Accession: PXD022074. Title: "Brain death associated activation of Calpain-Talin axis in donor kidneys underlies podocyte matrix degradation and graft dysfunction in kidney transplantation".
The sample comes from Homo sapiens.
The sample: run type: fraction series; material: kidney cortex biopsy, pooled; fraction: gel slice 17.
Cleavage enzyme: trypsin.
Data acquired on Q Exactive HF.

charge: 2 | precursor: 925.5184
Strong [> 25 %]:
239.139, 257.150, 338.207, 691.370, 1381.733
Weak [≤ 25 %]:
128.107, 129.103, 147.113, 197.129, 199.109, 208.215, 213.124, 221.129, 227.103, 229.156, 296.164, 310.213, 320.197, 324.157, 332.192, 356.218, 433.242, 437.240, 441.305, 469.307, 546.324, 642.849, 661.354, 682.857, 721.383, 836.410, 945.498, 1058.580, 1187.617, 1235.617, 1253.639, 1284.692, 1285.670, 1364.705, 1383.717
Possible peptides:
1. [Acetyl]-LTVLPPELGNLDLTGQK, 0.80
Fragment ions: 128.11 -> a1 | 129.10 -> y1-H2O | 147.11 -> y1 | 199.11 -> int. PE-CO | 227.10 -> int. PE | 229.16 -> a2 | 239.14 -> b2-H2O | 257.15 -> b2 | 310.21 -> int. VLP | 324.16 -> int. PPE | 332.19 -> y3 | 338.21 -> b3-H2O | 356.22 -> b3 | 433.24 -> y4 | 437.24 -> int. LPPE | 441.31 -> a4 | 469.31 -> b4 | 546.32 -> y5 | 642.85 -> y12^2 | 661.35 -> y6 | 682.86 -> y13-NH3^2 | 691.37 -> y13^2 | 945.50 -> y9 | 1058.58 -> y10 | 1187.62 -> y11 | 1284.69 -> y12 | 1364.71 -> y13-NH3 | 1381.73 -> y13